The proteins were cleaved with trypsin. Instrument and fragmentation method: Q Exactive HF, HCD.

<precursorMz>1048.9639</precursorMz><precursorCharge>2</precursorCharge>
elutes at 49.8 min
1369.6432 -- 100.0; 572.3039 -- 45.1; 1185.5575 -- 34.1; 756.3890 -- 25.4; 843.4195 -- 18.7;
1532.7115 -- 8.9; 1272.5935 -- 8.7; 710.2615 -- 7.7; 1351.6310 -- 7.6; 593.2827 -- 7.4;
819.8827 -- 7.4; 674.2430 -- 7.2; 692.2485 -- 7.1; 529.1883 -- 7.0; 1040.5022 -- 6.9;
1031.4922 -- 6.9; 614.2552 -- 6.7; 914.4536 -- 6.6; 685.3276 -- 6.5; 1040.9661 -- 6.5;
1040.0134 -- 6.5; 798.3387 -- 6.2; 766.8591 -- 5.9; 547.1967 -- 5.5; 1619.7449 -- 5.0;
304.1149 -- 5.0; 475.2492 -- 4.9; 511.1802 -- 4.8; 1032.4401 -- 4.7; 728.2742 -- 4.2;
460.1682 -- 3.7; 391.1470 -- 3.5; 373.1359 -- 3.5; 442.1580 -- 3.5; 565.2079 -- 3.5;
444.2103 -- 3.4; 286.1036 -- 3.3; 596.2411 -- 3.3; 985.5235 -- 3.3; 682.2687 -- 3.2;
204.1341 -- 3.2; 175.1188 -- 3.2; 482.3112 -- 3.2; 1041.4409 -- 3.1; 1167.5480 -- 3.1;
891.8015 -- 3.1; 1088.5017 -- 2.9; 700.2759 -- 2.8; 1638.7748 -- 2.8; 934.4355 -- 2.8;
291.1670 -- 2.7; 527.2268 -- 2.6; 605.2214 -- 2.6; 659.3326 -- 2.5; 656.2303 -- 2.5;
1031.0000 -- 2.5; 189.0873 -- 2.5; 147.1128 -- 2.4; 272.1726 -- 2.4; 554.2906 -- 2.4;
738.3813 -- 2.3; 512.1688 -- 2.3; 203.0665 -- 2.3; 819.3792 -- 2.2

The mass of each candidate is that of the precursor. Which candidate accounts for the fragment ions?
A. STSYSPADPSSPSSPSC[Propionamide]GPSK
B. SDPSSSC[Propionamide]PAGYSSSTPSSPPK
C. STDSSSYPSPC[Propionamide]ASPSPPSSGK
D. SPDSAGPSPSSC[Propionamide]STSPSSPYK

C: STDSSSYPSPC[Propionamide]ASPSPPSSGK.

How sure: good
Ions assigned: 147.11 y1, 204.13 y2, 291.17 y3, 475.25 y5, 572.30 y6, 659.33 y7, 756.39 y8, 843.42 y9, 914.45 y10, 1088.50 y11, 1185.56 y12, 593.28 y12^2, 1272.59 y13, 1369.64 y14, 685.33 y14^2, 1532.71 y15, 766.86 y15^2, 1619.74 y16, 189.09 b2, 304.11 b3, 391.15 b4, 565.21 b6, 728.27 b7, 554.29 y6-H2O, 738.38 y8-H2O, 1167.55 y12-H2O, 1351.63 y14-H2O, 286.10 b3-H2O, 373.14 b4-H2O, 460.17 b5-H2O, 547.20 b6-H2O, 710.26 b7-H2O, 700.28 a7, 203.07 DS internal, 527.23 PSPC[Propionamide]A internal